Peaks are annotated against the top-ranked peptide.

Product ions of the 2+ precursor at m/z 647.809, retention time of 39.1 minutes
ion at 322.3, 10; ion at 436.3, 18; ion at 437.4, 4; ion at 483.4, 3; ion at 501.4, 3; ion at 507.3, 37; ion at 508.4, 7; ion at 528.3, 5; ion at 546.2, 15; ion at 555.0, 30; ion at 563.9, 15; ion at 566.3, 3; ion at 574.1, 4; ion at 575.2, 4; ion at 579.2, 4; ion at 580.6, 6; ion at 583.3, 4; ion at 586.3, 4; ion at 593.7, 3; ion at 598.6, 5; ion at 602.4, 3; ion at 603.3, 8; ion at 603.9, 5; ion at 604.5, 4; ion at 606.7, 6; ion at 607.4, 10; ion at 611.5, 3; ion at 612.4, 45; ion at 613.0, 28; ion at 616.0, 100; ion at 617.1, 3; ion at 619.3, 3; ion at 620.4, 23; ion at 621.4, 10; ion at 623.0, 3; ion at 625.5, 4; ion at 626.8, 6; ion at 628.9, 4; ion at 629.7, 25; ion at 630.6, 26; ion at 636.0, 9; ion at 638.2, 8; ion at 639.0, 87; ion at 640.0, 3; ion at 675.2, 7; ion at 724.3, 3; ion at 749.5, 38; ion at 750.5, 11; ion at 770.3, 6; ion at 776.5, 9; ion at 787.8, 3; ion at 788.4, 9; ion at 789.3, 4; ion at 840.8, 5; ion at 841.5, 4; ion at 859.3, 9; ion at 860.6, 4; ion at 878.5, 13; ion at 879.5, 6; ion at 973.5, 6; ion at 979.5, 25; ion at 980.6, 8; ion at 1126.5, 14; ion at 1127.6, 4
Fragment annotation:
| m/z | ion |
|---|---|
| 322.3 | y2 |
| 436.3 | y3 |
| 507.3 | y4 |
| 620.4 | y5 |
| 749.5 | y6 |
| 878.5 | y7 |
| 979.5 | y8 |
| 1126.5 | y9 |
| 563.9 | y9++ |
| 612.4 | y10++ |
| 546.2 | b5 |
| 675.2 | b6 |
| 788.4 | b7 |
| 859.3 | b8 |
| 973.5 | b9 |
| 602.4 | y5-H2O |
| 555.0 | y9-H2O++ |
| 528.3 | b5-H2O |
| 770.3 | b7-H2O |
| 841.5 | b8-H2O |
| 639.0 | p-H2O++ |
| 437.4 | y3 iso1 |
| 508.4 | y4 iso1 |
| 621.4 | y5 iso1 |
| 750.5 | y6 iso1 |
| 789.3 | b7 iso1 |
| 879.5 | y7 iso1 |
| 980.6 | y8 iso1 |
| 1127.6 | y9 iso1 |
Interpretation: APM[+15.9949]TEEIANFR
Match probability: 99%
Chemical formula: C55H87N15O19S | Calculated monoisotopic mass: 1293.6023 Da | Protein: NAD(P) transhydrogenase, mitochondrial (CGI_10012611, K1QU53) | Neutral mass: 1293.603 Da

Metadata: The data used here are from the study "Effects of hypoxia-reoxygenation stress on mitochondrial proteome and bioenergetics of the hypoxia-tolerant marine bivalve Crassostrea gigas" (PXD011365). Species of origin: Magallana gigas. Sample conditions: material: gill mitochondria. Proteins were subjected to digestion with trypsin. Spectra were acquired by CID fragmentation. Low-resolution MS/MS; allow 0.5 m/z on fragment masses.